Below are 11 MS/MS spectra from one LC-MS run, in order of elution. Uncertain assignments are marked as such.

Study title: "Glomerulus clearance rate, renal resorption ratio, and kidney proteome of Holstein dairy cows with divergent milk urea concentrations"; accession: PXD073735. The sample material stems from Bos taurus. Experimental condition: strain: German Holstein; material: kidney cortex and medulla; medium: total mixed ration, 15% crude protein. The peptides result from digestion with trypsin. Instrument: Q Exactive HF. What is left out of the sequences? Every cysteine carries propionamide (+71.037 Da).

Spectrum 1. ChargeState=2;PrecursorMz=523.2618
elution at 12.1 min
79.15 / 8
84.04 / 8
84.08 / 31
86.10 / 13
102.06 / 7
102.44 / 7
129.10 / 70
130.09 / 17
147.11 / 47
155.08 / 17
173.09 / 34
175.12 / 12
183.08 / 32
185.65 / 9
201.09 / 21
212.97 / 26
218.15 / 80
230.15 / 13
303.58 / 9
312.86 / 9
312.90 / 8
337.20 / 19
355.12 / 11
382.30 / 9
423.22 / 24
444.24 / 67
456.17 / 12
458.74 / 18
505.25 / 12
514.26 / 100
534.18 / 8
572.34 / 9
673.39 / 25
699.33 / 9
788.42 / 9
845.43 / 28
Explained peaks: 147.11 y1 +K, 218.15 y2 +A, 444.24 y4 +PE, 572.34 y5 +K, 673.39 y6 +T, 337.20 y6 2+, 788.42 y7 +D, 845.43 y8 +G, 423.22 y8 2+, 458.74 y9 2+ +A, 201.09 b2 +EA, 699.33 b7, 129.10 y1-H2O, 130.09 y1-NH3, 183.08 b2-H2O, 355.12 b4-H2O, 456.17 b5-H2O, 102.06 a1, 173.09 a2, 514.26 p-H2O 2+, 230.15 int(TK), 84.04 Imm-E-H2O, 84.08 Imm-K-NH3
Putative peptide: EAGDTKPEAK (99%)
Modified residues: none
Specificity: one end was not made by the enzyme
Stretches of unproven order: none

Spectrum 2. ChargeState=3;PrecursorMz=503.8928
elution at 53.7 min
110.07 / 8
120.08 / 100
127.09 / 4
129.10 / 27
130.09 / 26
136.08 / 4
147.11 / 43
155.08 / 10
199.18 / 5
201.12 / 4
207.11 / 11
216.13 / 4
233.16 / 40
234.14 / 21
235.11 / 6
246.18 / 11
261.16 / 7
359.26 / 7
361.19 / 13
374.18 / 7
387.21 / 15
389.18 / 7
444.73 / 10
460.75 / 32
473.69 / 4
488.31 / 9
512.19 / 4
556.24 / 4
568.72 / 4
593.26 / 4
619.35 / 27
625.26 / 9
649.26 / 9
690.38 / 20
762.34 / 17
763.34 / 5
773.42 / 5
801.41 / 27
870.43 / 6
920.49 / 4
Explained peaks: 147.11 y1 +K, 234.14 y2 +S, 568.72 y9 2+, 261.16 b2 +FI, 129.10 y1-H2O, 130.09 y1-NH3, 216.13 y2-H2O, 473.69 y7-H2O 2+, 233.16 a2, 512.19 int(DGW[Oxidation]H), 110.07 Imm-H, 120.08 Imm-F
Putative peptide: FILDGW[Oxidation]HEM[Oxidation]DSK (25%); else FILDGWH[Oxidation]EM[Oxidation]DSK (10%); else something unlisted (65%)

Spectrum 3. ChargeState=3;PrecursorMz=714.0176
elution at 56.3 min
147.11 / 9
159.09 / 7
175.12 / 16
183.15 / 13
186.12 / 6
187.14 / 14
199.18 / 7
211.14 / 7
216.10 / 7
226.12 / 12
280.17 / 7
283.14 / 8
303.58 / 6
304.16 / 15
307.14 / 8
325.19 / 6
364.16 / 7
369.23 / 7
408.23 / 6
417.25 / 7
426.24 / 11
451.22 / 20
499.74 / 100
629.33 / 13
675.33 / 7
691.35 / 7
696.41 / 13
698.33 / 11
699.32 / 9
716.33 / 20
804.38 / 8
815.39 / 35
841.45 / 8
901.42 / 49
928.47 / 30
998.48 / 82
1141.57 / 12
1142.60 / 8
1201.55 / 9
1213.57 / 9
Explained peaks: 175.12 y1 +R, 304.16 y2 +E, 417.25 y3 +L, 675.33 y5 +EE, 804.38 y6 +E, 901.42 y7 +P, 451.22 y7 2+, 998.48 y8 +P, 499.74 y8 2+, 1213.57 y10 +SQ, 716.33 b8, 1141.57 b12, 698.33 b8-H2O, 699.32 b8-NH3, 183.15 int(PL-CO), 211.14 int(PL), 216.10 int(SQ), 226.12 int(PQ), 283.14 int(GPQ), 325.19 int(PQV), 426.24 int(PLSQ)
Putative peptide: GGGYGPQVPLSQPPEEELER as its M+1 isotope (90%)
Modified residues: none
Stretches of unproven order: G1-V8, P9-L10, S11-Q12

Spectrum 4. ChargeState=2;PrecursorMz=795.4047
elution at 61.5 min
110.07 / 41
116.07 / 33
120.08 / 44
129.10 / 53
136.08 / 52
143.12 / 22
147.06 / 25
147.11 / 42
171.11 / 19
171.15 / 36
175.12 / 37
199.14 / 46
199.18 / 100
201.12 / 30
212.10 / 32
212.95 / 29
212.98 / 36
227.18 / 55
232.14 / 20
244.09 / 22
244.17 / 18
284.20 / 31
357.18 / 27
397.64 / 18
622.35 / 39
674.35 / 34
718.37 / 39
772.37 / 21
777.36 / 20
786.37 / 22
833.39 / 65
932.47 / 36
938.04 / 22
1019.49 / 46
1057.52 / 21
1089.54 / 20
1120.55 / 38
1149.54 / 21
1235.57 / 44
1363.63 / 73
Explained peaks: 175.12 y1 +R, 232.14 y2 +G, 718.37 y6, 833.39 y7 +D, 932.47 y8 +V, 1019.49 y9 +S, 1120.55 y10 +T, 1235.57 y11 +D, 1363.63 y13 +GA, 227.18 b2 +IL, 284.20 b3 +G, 199.18 a2, 143.12 int(LG-CO), 171.11 int(LG), 244.09 int(GAD), 357.18 int(LGAD)
Putative peptide: ILGADTSVDLE[Methyl]ETGR (45%); else ILGADTSVDLEE[Methyl]TGR (40%)

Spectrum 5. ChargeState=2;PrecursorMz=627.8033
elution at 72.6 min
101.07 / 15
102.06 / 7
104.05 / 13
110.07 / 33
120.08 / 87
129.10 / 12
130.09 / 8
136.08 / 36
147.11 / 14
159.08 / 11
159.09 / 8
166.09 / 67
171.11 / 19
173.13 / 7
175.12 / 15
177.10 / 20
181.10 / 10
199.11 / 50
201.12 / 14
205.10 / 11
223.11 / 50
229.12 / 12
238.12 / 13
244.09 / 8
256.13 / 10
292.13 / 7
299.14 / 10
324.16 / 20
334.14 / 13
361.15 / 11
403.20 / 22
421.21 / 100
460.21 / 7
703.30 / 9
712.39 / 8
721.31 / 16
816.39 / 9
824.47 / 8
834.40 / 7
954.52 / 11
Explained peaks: 166.09 y1 +F, 223.11 y2 +G, 324.16 y3 +T, 421.21 y4 +P, 205.10 b2 +FG, 292.13 b3 +S, 721.31 b8, 834.40 b9 +I, 403.20 y4-H2O, 361.15 b4-H2O, 703.30 b8-H2O, 816.39 b9-H2O, 177.10 a2, 159.08 int(TG), 171.11 int(VA), 181.10 int(PT-H2O), 199.11 int(PT), 201.12 int(DI-CO), 229.12 int(DI), 238.12 int(PTG-H2O), 244.09 int(AGD), 256.13 int(PTG), 120.08 Imm-F
Putative peptide: FGSSVAGDIPTGF (99%)
Modified residues: none
Specificity: one end was not made by the enzyme
Stretches of unproven order: F1-G2, S4-D8

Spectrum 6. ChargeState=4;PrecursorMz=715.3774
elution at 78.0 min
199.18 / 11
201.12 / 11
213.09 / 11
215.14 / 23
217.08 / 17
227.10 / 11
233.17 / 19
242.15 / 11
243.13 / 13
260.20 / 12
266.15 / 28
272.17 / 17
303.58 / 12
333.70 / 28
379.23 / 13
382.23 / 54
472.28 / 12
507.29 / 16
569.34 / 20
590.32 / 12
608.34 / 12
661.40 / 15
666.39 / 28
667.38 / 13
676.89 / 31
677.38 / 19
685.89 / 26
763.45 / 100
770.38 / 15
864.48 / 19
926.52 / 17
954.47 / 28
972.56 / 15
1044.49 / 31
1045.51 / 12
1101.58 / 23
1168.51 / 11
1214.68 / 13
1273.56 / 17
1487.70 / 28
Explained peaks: 272.17 y2 +PR, 472.28 y4 +SL, 569.34 y5 +P, 666.39 y6 +P, 333.70 y6 2+, 763.45 y7 +P, 382.23 y7 2+, 864.48 y8 +T, 685.89 y13 2+, 215.14 b2 +TI, 1044.49 b9, 1487.70 b13, 676.89 y13-H2O 2+, 677.38 y13-NH3 2+, 201.12 int(SL), 227.10 int(EP), 242.15 int(LQ), 266.15 int(PPA), 379.23 int(PPAL), 507.29 int(PPALQ), 608.34 int(PPALQT)
Putative peptide: TITEYAHDIWGAEPPALQTPPPSLPR as its M+1 isotope (90%)
Modified residues: none
Stretches of unproven order: T1-I2, T3-I9, W10-E13, P14-Q18, S23-L24, P25-R26

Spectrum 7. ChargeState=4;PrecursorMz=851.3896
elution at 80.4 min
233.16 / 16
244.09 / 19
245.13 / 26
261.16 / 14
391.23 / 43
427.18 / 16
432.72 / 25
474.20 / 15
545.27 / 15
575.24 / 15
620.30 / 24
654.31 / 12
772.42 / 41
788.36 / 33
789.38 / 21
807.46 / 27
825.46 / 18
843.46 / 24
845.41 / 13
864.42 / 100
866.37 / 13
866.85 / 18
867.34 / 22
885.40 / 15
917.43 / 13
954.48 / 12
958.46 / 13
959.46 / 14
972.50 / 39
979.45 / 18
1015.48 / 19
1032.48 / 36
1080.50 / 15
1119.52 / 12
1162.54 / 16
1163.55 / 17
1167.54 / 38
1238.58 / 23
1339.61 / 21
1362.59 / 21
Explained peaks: 391.23 y3 +PFK, 620.30 y6 +GGD, 864.42 y8 +PF, 432.72 y8 2+, 979.45 y9 +D, 1080.50 y10 +T, 1167.54 y11 +S, 1238.58 y12 +A, 1339.61 y13 +T, 244.09 b3 +GAD, 788.36 b8, 885.40 b9 +P, 1032.48 b10 +F, 1362.59 b13 +QSD, 545.27 y5-H2O, 245.13 int(PF), 474.20 int(PFGGD), 575.24 int(PFQSD)
Putative peptide: GADPFKGDPFQSDPFAEQQTASTDPFGGDPFK as its M+1 isotope (90%)
Modified residues: none
Stretches of unproven order: G1-D3, P4-D8, Q11-D13, P14-Q19, P25-F26, G27-D29, P30-K32

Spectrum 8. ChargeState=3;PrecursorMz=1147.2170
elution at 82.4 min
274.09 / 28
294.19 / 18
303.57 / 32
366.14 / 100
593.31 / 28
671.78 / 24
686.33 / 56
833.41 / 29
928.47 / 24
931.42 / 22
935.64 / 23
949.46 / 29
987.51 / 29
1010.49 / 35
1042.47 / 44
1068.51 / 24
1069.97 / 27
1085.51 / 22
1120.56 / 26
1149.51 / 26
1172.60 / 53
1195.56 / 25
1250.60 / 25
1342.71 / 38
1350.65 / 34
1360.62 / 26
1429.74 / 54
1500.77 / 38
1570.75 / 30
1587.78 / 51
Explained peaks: 987.51 y9, 1172.60 y11 +NA, 1342.71 y13 +GL, 1429.74 y14 +S, 1500.77 y15 +A, 1587.78 y16 +S, 1042.47 b8, 1570.75 y16-NH3, 671.78 b12-H2O 2+
Putative peptide: FRGEEEFFSGSSFETISASGLNAALAHYSPTK as its M+2 isotope (60%); else something unlisted (40%)

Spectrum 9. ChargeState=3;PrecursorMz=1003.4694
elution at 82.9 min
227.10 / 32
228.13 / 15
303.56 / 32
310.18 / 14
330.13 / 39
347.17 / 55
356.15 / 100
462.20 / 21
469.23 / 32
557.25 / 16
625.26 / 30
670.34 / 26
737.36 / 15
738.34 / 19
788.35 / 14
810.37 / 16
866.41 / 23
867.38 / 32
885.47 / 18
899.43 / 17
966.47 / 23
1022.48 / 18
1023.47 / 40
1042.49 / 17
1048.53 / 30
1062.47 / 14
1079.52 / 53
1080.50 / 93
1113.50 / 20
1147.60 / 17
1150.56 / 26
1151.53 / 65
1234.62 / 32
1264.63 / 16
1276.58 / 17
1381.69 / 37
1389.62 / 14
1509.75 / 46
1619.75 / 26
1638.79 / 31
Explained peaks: 347.17 y3 +GDR, 462.20 y4 +N[Deamidated], 625.26 y5 +Y, 738.34 y6 +I, 867.38 y7 +E, 966.47 y8 +V, 1023.47 y9 +G, 1080.50 y10 +G, 1151.53 y11 +A, 1264.63 y12 +I, 1619.75 y15 +PEE, 810.37 y15 2+, 330.13 b3 +DVD, 557.25 b5 +VQ, 670.34 b6 +I, 1042.49 b9 +DQE, 1113.50 b10 +A, 1276.58 b11 +Y, 1062.47 y10-H2O, 227.10 int(PE), 228.13 int(VQ), 356.15 int(PEE), 469.23 int(LPEE)
Putative peptide: DVDVQIDQEAYLPEEIAGGVEIYN[Deamidated]GDR (99%)
Modified residues: deamidation on N24
Stretches of unproven order: D1-D3, V4-Q5, D7-E9, P13-E15, G25-R27

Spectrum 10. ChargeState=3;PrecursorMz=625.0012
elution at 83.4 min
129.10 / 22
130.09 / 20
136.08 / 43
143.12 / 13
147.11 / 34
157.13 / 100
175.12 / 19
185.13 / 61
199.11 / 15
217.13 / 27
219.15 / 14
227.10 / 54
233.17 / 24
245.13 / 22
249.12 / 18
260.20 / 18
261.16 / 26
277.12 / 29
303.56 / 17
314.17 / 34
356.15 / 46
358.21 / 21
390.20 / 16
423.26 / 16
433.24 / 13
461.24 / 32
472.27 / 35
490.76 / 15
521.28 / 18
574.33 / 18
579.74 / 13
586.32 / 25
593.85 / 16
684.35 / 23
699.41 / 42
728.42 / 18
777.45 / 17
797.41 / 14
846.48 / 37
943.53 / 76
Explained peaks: 147.11 y1 +K, 260.20 y2 +L, 423.26 y3 +Y, 586.32 y4 +Y, 699.41 y5 +L, 846.48 y6 +F, 943.53 y7 +P, 472.27 y7 2+, 185.13 b2 +AI, 314.17 b3 +E, 461.24 b4 +F, 574.33 b5 +L, 129.10 y1-H2O, 130.09 y1-NH3, 157.13 a2, 433.24 a4, 199.11 int(PE-CO), 217.13 int(PF-CO), 227.10 int(PE), 233.17 int(FL-CO), 245.13 int(PF), 249.12 int(EF-CO), 261.16 int(FL), 277.12 int(EF), 356.15 int(PEE), 358.21 int(FLP), 390.20 int(IEF), 521.28 int(PFLY), 136.08 Imm-Y
Putative peptide: AIEFLPEEPFLYYLK as its M+1 isotope (99%)
Modified residues: none
Stretches of unproven order: A1-I2, P6-E8

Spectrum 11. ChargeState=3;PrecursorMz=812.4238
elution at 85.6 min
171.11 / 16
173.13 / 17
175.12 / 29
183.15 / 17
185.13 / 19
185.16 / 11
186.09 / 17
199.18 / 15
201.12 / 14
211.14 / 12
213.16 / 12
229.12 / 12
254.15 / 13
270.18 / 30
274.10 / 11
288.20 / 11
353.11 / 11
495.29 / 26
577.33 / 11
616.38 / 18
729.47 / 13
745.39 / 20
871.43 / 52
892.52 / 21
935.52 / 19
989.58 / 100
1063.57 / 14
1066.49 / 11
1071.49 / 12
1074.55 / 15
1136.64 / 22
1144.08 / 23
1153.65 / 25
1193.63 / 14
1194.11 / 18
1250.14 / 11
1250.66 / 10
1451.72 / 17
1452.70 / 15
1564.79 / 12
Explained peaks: 175.12 y1 +R, 288.20 y2 +L, 616.38 y5 +NTL, 729.47 y6 +L, 892.52 y7 +Y, 989.58 y8 +P, 495.29 y8 2+, 1136.64 y9 +F, 185.13 b2 +AL, 274.10 int(ADS)
Putative peptide: ALADSLDQADSPIFPYLNTLLR as its M+2 isotope (50%); else ALADSLDQ[Deamidated]ADSPIFPYLNTLLR as its M+1 isotope (40%)